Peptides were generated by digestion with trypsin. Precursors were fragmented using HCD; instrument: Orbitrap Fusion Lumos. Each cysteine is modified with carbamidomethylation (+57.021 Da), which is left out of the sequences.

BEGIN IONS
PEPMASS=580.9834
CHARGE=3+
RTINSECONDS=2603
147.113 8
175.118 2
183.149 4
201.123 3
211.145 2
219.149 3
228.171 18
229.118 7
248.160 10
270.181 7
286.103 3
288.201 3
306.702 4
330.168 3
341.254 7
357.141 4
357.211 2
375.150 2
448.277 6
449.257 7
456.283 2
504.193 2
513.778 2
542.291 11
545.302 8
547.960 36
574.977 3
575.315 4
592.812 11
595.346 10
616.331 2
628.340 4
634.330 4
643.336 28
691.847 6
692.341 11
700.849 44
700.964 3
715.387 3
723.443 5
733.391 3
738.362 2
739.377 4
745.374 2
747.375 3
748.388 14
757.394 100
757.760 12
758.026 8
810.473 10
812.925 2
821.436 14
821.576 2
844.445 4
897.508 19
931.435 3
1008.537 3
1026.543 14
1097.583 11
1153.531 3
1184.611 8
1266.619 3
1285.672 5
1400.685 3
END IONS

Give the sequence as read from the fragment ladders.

Precursor: m/z 580.9834; charge: 3+; neutral mass: 1739.928 Da.

y fragments, read from the C-terminus, starting with one water and one proton (19.018):
y1 147.113: +128.095 = K
y2 248.160: +101.047 = T
y4 448.277: +200.117 = a gap that could be L/I + S, or T + V
y5 595.346: +147.069 = F
y6 723.443: +128.097 = K
y7 810.473: +87.030 = S
y8 897.508: +87.035 = S
y9 1026.543: +129.035 = E
y10 1097.583: +71.040 = A
y11 1184.611: +87.028 = S
y12 1285.672: +101.061 = T
y13 1400.685: +115.013 = D
Remainder from the last y ion to MH+: 340.25 = a stretch that the mass alone does not identify

Stepping through the b ions from the N-terminus, beginning from a proton (1.007):
b2 228.171: +227.164 = a gap that could be K + V
b3 341.254: +113.083 = L/I
b4 456.283: +115.029 = D
b ion 715.387: +259.104 = a gap that could be C(+57.02) + V, or M + Q
b ion 844.445: +129.058 = E

Sequence with mass gaps: (227.164 Da)LDTSAESSKF(200.117 Da)TK. L = Leu or Ile.

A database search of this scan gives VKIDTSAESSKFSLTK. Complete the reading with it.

The gap of 227.164 is VK, calculated 227.163.
The gap of 200.117 is SL, calculated 200.116.
Its calculated mass is 1739.931 Da, and the precursor gives 1739.928.

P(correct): 99%
Fragment ions:
147.113 → y1+
201.123 → int(SL)
211.145 → b2-NH3+
228.171 → b2+
229.118 → int(ID)
248.160 → y2+
330.168 → int(IDT)
341.254 → b3+
357.211 → int(KID)
375.150 → int(DTSA)
448.277 → y4+
449.257 → y8++
456.283 → b4+
513.778 → y9++
547.960 → y15+++
574.977 → prec-H2O+++
575.315 → prec-NH3+++
592.812 → y11++
595.346 → y5+
634.330 → y12-H2O++
643.336 → y12++
691.847 → y13-H2O++
692.341 → y13-NH3++
700.849 → y13++
715.387 → b7+
723.443 → y6+
748.388 → y14-H2O++
757.394 → y14++
810.473 → y7+
812.925 → y15-NH3++
821.436 → y15++
844.445 → b8+
897.508 → y8+
1008.537 → y9-H2O+
1026.543 → y9+
1097.583 → y10+
1184.611 → y11+
1285.672 → y12+
1400.685 → y13+